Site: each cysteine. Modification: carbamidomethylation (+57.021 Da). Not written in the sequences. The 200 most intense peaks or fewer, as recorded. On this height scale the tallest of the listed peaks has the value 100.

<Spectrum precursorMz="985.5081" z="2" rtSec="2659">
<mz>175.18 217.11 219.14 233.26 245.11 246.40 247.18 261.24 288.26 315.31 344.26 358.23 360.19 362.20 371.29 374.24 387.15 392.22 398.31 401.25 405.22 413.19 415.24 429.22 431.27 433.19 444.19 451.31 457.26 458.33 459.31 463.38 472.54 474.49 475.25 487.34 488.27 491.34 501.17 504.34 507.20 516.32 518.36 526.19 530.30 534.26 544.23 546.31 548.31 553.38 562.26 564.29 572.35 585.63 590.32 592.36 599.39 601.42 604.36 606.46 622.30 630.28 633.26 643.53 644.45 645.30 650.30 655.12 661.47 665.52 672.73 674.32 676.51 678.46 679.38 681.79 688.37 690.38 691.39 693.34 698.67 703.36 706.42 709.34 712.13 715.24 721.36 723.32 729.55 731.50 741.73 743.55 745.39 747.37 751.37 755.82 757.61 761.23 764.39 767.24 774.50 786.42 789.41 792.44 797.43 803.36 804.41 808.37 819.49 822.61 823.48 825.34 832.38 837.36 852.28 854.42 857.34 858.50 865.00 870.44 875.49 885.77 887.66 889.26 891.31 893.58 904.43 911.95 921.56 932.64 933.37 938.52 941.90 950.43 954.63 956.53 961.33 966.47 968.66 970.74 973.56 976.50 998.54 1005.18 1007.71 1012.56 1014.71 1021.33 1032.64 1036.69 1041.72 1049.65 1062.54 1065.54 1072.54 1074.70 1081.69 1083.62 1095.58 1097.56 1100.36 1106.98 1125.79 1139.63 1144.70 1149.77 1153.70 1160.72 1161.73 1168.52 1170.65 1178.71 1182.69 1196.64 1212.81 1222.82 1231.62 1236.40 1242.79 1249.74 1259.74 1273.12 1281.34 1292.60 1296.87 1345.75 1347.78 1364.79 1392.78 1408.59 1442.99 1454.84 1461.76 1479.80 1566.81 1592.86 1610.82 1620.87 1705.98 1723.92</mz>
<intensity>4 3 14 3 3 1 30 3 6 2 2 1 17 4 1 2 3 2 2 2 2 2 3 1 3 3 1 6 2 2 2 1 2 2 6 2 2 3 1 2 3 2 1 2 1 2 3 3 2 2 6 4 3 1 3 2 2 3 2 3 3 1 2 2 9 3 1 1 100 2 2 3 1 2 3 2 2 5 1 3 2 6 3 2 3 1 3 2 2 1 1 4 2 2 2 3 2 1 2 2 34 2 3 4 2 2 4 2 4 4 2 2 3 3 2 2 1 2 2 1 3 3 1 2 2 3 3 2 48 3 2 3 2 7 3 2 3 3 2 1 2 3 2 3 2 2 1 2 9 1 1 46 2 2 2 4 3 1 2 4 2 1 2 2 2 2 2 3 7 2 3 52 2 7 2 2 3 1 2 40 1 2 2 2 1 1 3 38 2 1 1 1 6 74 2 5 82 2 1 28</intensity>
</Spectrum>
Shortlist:
1. VFIMDDAEQFLPLYLR (99%)
Chemical formula: C93H140N20O25S
Calculated monoisotopic mass: 1969.0019 Da
Intensity explained: 65%
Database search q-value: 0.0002
Observed mass: 1969.002 Da
Stretches of unproven order: V1-F2, P12-L13
Fragment annotation:
y1	175.18
y2	288.26
y3	451.31
y5	661.47
y6	774.50
y7	921.56
y8	1049.65
y9	1178.71
y10	1249.74
y11	1364.79
y12	1479.80
y13	1610.82
y14	1723.92
b2	247.18
b3	360.19
b4	491.34
b5	606.46
b6	721.36
b7	792.44
b10	1196.64
y5-H2O	643.53
y5-NH3	644.45
y8-NH3	1032.64
y9-H2O	1160.72
y9-NH3	1161.73
y11-NH3	1347.78
y12-H2O	1461.76
y13-H2O	1592.86
b6-H2O	703.36
a2	219.14
a6	693.34
y5-NH3 isotope	645.30

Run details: Recorded for this sample: run type: fraction series; organism: Candidatus Nanohaloarchaeum antarcticus with Halorubrum lacusprofundi (enrichment co-culture); material: cells (whole cell protein extract); extract: SDS-PAGE gel slice, in-gel trypsin digest; fraction: gel slice 52-95 kDa. Enzyme used for proteolysis: trypsin. The mass spectrometer used for acquisition was Orbitrap Fusion Lumos. Fragment m/z values are accurate only to about 0.5.